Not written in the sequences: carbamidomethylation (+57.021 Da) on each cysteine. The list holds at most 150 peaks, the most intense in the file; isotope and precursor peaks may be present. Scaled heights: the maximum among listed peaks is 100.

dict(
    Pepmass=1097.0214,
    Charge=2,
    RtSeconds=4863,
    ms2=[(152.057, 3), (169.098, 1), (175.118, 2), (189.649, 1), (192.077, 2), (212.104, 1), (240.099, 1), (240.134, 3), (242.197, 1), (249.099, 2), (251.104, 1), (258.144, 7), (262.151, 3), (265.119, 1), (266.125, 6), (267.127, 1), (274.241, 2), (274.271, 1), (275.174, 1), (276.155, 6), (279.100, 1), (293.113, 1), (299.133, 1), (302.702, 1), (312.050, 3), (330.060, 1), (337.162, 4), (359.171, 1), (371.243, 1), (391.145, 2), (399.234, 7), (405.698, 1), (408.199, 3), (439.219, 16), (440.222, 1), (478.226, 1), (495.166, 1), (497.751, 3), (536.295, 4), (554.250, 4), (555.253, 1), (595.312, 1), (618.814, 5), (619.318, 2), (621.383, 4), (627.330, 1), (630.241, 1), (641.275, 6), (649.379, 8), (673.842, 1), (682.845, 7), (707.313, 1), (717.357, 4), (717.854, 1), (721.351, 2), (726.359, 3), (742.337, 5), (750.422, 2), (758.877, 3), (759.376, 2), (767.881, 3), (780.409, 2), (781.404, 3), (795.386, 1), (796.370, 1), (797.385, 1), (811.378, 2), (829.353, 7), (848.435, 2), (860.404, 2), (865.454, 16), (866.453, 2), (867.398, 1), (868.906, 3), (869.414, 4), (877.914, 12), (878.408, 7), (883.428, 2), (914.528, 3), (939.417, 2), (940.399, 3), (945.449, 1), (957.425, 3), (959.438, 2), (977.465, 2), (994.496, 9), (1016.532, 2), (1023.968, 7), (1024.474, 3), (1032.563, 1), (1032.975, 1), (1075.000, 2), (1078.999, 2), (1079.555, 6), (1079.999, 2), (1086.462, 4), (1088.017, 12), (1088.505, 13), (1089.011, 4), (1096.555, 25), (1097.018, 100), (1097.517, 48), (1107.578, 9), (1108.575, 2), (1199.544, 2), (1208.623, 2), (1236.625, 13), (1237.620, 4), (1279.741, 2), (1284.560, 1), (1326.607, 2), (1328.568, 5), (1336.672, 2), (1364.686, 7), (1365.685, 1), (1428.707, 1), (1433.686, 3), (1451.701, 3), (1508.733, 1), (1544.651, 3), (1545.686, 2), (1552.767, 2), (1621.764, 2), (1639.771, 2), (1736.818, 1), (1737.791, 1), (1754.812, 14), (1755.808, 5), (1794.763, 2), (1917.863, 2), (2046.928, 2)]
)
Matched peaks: y2 +EK (276.16), y3 +Y (439.22), y4 +D (554.25), y5 +S (641.28), y6 +T (742.34), y7 +S (829.35), y8 +Q (957.43), y9 +E (1086.46), y10 +I (1199.54), y11 +E (1328.57), y13 +TD (1544.65), b3 +RIE (399.23), b4 +H (536.30), b5 +I (649.38), b6 +T (750.42), b7 +D (865.45), b8 +E (994.50), b9 +I (1107.58), b10 +E (1236.63), b10(2+) (618.81), b11 +Q (1364.69), b11(2+) (682.85), b12 +S (1451.70), b12(2+) (726.36), b13 +T (1552.77), b14 +S (1639.77), b15 +D (1754.81), b15(2+) (877.91), b16 +Y (1917.86), b16(2+) (959.44), b17 +E (2046.93), b17(2+) (1023.97), y2-H2O (258.14), y8-H2O (939.42), y8-NH3 (940.40), b7-NH3 (848.44), b8-NH3 (977.47), b11-H2O(2+) (673.84), b12-H2O (1433.69), b12-H2O(2+) (717.36), b13-H2O(2+) (767.88), b14-H2O (1621.76), b15-H2O (1736.82), b15-NH3 (1737.79), b15-H2O(2+) (868.91), b15-NH3(2+) (869.41), a2 (242.20), a3 (371.24), a5 (621.38), a10 (1208.62), prec-H2O(2+) (1088.02), prec-NH3(2+) (1088.51), prec(2+) (1097.02), internal DY-CO (251.10), internal YE-CO (265.12), internal DY (279.10), internal YE (293.11), internal STSD (391.15), y3 13C (440.22), y4 13C (555.25), b10(2+) 13C (619.32), b12-H2O(2+) 13C (717.85), b7 13C (866.45), b15(2+) 13C (878.41), b17(2+) 13C (1024.47), prec-NH3(2+) 13C (1089.01), prec(2+) 13C (1097.52), b9 13C (1108.58), b10 13C (1237.62), b11 13C (1365.69), b15 13C (1755.81)
Leading candidate: RIEHITDEIEQSTSDYEK [99%]
Error: +2.2 ppm
Intensity explained: 77%
Precursor neutral mass: 2192.028 Da

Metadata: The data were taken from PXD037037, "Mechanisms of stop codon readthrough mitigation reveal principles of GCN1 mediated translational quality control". The study's record names Caenorhabditis elegans and Homo sapiens. Cleavage enzyme: trypsin. The measurements used Q Exactive HF as the mass spectrometer and HCD for fragmentation.